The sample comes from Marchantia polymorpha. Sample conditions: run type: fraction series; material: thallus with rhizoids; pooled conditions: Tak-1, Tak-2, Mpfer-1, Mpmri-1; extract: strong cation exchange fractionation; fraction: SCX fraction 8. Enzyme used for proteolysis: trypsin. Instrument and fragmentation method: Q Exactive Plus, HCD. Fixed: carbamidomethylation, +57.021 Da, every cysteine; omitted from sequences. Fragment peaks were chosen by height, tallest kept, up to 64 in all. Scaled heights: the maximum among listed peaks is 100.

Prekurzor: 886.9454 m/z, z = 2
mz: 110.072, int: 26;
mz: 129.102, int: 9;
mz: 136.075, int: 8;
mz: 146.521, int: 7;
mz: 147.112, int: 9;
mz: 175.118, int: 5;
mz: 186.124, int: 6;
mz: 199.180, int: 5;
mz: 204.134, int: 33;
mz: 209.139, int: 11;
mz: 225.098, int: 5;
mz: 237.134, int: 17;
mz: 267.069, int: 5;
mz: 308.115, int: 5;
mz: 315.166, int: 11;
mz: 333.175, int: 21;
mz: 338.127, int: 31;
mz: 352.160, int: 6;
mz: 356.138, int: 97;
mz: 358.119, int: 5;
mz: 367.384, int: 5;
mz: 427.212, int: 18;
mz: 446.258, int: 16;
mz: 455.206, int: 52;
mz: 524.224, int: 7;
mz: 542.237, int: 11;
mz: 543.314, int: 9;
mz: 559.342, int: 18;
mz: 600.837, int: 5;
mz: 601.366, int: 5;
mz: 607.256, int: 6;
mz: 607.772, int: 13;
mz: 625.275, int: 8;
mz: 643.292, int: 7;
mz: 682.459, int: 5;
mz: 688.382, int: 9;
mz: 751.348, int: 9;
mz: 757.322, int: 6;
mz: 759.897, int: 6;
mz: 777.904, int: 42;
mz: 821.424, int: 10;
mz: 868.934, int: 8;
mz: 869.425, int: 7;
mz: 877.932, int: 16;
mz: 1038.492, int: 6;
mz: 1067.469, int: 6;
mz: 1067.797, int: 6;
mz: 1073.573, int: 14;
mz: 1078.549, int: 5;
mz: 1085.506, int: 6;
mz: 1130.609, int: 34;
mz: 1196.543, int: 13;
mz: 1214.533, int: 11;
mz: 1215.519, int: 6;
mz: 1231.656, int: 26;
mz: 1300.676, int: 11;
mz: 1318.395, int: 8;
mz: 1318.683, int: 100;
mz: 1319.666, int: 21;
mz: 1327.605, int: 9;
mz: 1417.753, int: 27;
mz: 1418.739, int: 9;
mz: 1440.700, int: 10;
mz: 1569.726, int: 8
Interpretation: MSHVSTGGGASLELLEGK
Posterior probability: 99%
Other contenders: none
Formula: C74H125N21O27S; Backbone bonds with an ion: 14 of 17; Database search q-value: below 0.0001; Source protein: Phosphoglycerate kinase (AXG93_1543s1030, A0A176VXE6); Order not fixed by the main ion series: G9-L12
Assignments: immonium H 110.072; y1-H2O 129.102; y1 147.112; y2-H2O 186.124; y2 204.134; HV-CO internal 209.139; SH internal 225.098; HV internal 237.134; y3-H2O 315.166; y3 333.175; b3-H2O 338.127; b3 356.138; a4 427.212; y4 446.258; b4 455.206; b5-H2O 524.224; b5 542.237; y5 559.342; b13(2+) 607.772; b6-H2O 625.275; b6 643.292; y6 688.382; b8 757.322; y16(2+) 777.904; y17(2+) 821.424; p-H2O(2+) 877.932; y11 1073.573; b12 1085.506; y12 1130.609; b13-H2O 1196.543; b13 1214.533; y13 1231.656; y14-H2O 1300.676; y14 1318.683; b14 1327.605; y15 1417.753; b15 1440.700; b16 1569.726